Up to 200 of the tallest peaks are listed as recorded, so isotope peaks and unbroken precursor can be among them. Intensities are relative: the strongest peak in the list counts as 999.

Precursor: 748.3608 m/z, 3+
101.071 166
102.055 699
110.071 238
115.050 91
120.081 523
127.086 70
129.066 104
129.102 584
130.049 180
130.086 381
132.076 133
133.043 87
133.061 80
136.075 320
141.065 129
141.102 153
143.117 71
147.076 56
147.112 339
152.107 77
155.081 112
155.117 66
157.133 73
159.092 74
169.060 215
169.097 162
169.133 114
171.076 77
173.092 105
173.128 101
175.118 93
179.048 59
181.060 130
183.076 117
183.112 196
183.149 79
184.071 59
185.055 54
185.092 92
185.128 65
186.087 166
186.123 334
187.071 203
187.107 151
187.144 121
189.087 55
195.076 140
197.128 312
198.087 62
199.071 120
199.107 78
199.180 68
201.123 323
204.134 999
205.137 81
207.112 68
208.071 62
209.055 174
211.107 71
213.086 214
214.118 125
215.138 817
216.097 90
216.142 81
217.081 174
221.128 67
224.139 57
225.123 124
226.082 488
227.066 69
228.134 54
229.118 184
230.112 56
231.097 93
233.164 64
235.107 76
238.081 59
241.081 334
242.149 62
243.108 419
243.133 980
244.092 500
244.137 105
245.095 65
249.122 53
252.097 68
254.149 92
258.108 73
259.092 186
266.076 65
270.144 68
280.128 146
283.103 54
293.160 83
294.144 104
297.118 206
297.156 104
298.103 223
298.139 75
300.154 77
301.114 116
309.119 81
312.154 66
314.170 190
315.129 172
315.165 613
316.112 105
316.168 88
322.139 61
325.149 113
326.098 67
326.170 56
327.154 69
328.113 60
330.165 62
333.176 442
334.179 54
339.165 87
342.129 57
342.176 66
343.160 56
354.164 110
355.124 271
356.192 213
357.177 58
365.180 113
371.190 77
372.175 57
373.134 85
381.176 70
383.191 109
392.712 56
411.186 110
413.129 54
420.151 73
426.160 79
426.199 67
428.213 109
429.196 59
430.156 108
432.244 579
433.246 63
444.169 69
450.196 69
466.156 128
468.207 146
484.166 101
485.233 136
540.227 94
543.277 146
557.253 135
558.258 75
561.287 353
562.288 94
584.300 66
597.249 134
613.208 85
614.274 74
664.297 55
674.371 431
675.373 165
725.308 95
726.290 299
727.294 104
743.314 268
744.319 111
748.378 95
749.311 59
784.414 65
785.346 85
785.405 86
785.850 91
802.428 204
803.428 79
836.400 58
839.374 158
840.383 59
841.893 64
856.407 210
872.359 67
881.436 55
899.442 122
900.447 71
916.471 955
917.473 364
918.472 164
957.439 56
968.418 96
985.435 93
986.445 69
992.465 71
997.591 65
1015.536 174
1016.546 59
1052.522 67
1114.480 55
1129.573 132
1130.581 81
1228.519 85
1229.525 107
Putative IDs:
#1 IEANEGEIEENVNQLEVEGK (almost certain)
Precursor mass error: +0.2 ppm; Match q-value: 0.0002; Species: Brugia malayi; Observed mass: 2242.061 Da; Order not shown by the fragments: I1-E2
Annotation: 204.134 is y2; 243.133 is b2; 916.471 is y8; 215.138 is a2; 102.055 is imm(E); 315.165 is y3-H2O; 129.102 is y1-H2O; 432.244 is y4; 244.092 is internal NE; 226.082 is internal NE-H2O; 333.176 is y3; 674.371 is y6; 243.108 is internal NQ; 130.086 is y1-NH3; 917.473 is y8 isotope; 561.287 is y5; 147.112 is y1; 186.123 is y2-H2O; 241.081 is internal EE-H2O; 201.123 is internal EV-CO; 726.290 is b7-NH3; 355.124 is internal EEN-H2O; 743.314 is b7; 298.103 is internal EGE-H2O; 169.060 is internal EG-H2O; 356.192 is internal NQL; 856.407 is b8; 297.118 is internal EAN-H2O; 802.428 is y7; 187.071 is internal EG; 314.170 is b3; 259.092 is internal EE; 229.118 is internal EV; 1015.536 is y9; 315.129 is internal EAN; 186.087 is internal AN; 101.071 is imm(Q); 675.373 is y6 isotope; 918.472 is y8 2nd isotope; 839.374 is b8-NH3; 187.107 is y2-NH3; 543.277 is y5-H2O; 485.233 is internal NQLE; 557.253 is b5; 597.249 is b6-NH3; 1129.573 is y10; 214.118 is internal NV; 225.123 is b2-H2O; 899.442 is y8-NH3; 301.114 is internal NEG; 325.149 is internal ENV-H2O; 744.319 is b7 isotope; 354.164 is internal EIE-H2O; 411.186 is b4-NH3; 428.213 is b4; 430.156 is internal NEGE; 1229.525 is b11 isotope; 316.112 is internal EGE; 244.137 is b2 isotope; 727.294 is b7-NH3 isotope; 968.418 is b9-NH3; 725.308 is b7-H2O; 540.227 is b5-NH3; 562.288 is y5 isotope; 231.097 is internal EE-CO; 216.097 is internal NE-CO; 316.168 is y3-H2O isotope; 785.405 is y7-NH3; 1228.519 is b11; 373.134 is internal EEN; 205.137 is y2 isotope; 1130.581 is y10 isotope; 216.142 is a2 isotope; 803.428 is y7 isotope; 371.190 is internal QLE; 300.154 is internal GEI; 558.258 is b5 isotope; 614.274 is b6; 992.465 is y18-NH3++; 211.107 is internal EV-H2O; 900.447 is y8-NH3 isotope; 444.169 is internal EANE; 342.176 is internal VNQ; 245.095 is internal NE isotope; 784.414 is y7-H2O; 433.246 is y4 isotope; 242.149 is internal QL; 840.383 is b8-NH3 isotope; 429.196 is internal EGEI; 1016.546 is y9 isotope; 372.175 is internal EIE; 343.160 is internal ENV; 392.712 is y7-H2O++; 1114.480 is b10; 334.179 is y3 isotope; 283.103 is internal NEG-H2O

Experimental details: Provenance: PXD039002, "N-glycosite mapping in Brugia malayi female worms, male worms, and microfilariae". The origin of the sample is Brugia malayi. Conditions of this sample: material: microfilariae; time: microfilariae; treatment: PNGase F deglycosylation in 18O water; extract: total tryptic peptides (no enrichment). enzyme=trypsin. Which instrument and fragmentation? Q Exactive and HCD.